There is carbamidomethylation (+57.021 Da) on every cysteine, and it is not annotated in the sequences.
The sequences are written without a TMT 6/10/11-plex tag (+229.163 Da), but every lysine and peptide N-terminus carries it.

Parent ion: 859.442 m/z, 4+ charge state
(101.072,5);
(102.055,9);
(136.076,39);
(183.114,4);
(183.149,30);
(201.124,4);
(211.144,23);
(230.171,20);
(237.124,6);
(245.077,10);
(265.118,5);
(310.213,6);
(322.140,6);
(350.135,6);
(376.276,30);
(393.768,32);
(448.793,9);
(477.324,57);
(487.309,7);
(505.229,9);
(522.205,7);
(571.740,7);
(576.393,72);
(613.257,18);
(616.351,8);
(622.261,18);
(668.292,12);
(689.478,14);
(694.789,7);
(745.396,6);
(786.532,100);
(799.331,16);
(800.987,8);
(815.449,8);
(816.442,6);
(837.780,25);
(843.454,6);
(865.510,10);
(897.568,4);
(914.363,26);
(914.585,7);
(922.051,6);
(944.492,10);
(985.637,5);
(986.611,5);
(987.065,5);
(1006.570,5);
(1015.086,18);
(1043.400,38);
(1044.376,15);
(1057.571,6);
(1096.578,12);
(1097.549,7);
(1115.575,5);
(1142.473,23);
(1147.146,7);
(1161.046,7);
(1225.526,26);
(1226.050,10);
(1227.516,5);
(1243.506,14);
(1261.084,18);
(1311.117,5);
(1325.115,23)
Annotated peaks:
101.072: immonium Q
102.055: immonium E
136.076: immonium Y
183.114: int(VT-H2O)
183.149: int(PI-CO)
201.124: int(VT)
211.144: int(PI)
230.171: cleaved tag
237.124: int(TY-CO)
245.077: int(DE)
265.118: int(TY)
310.213: int(PIV)
322.140: int(TYG)
350.135: int(YGE)
376.276: y(1)+
393.768: y(5)++
448.793: y(6)-H2O++
477.324: y(2)+
487.309: int(EK)
505.229: b(2)+
576.393: y(3)+
616.351: int(EKE)
668.292: b(3)+
689.478: y(4)+
745.396: int(EKEE)
786.532: y(5)+
799.331: b(4)+
800.987: y(10)++
865.510: y(11)++
897.568: y(6)-NH3+
914.363: b(5)+
914.585: y(6)+
922.051: y(12)++
985.637: y(7)+
1006.570: y(14)-NH3++
1015.086: y(14)++
1043.400: b(6)+
1142.473: b(7)+
1147.146: y(16)++
1161.046: b(15)++
1225.526: b(8)-H2O+
1243.506: b(8)+
1261.084: b(17)++
1325.115: b(18)++
Call: CDYMDEVTYGELEKEEAQPIVTK (confidence 0.99)
Formula: C142[13C]12H243N30[15N]3O50S2; Share of listed intensity explained: 81%; Bonds covered: 19 of 22; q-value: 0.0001; Organism: Rattus norvegicus; Order not fixed by the main ion series: C1-D2, G10-E11, K14-E15

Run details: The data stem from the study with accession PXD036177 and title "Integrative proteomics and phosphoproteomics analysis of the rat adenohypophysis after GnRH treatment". Sample organism: Rattus norvegicus. Peptides were produced with trypsin as the protease. The instrument in this experiment was Q Exactive HF; ions were fragmented by HCD.